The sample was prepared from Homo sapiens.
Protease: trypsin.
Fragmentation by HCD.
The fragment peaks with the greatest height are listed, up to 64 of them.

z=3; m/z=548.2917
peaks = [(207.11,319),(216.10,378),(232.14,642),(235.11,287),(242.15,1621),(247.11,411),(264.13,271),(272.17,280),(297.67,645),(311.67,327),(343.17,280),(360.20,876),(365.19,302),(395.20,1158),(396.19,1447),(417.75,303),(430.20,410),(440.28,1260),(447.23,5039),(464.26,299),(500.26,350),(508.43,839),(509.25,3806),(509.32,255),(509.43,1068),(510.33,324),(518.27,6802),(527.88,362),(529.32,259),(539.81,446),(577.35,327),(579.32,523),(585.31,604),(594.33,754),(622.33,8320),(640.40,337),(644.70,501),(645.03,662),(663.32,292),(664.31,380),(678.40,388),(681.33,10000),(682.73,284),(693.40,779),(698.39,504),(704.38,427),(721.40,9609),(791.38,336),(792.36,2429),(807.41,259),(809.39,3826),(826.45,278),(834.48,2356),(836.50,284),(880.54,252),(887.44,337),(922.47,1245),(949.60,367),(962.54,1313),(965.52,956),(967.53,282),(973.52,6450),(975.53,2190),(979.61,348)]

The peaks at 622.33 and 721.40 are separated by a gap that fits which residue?
Peak-to-peak difference 99.07; matches valine (V), residue mass 99.07.

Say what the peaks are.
{"y2+": 232.14, "y3+": 360.20, "y4+": 447.23, "y5+": 518.27, "y6+": 681.33, "y7+": 809.39, "y8+": 922.47, "b3+": 395.20, "b4+": 509.25, "b5+": 622.33, "b5++": 311.67, "b6+": 721.40, "b7+": 834.48, "b7++": 417.75, "b8+": 962.54, "y3-NH3+": 343.17, "y4-NH3+": 430.20, "y5-H2O+": 500.26, "y6-H2O+": 663.32, "y6-NH3+": 664.31, "y7-H2O+": 791.38, "y7-NH3+": 792.36, "y7-H2O++": 396.19, "a5+": 594.33, "a6+": 693.40, "internal YA-CO": 207.11, "internal SQ": 216.10, "internal YA": 235.11, "internal IQ": 242.15, "internal LHN": 365.19}

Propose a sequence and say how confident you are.
[+43.0058]-TLHNLVIQYASQGR
Confidence in the match: 0.99

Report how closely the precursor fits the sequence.
Expected m/z 548.2935; deviation -3.3 ppm.

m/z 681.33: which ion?
m/z 681.33 is labelled y6+, which refers to the last 6 residues (YASQGR), charge 1+.

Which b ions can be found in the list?
b3, b4, b5, b6, b7 and b8.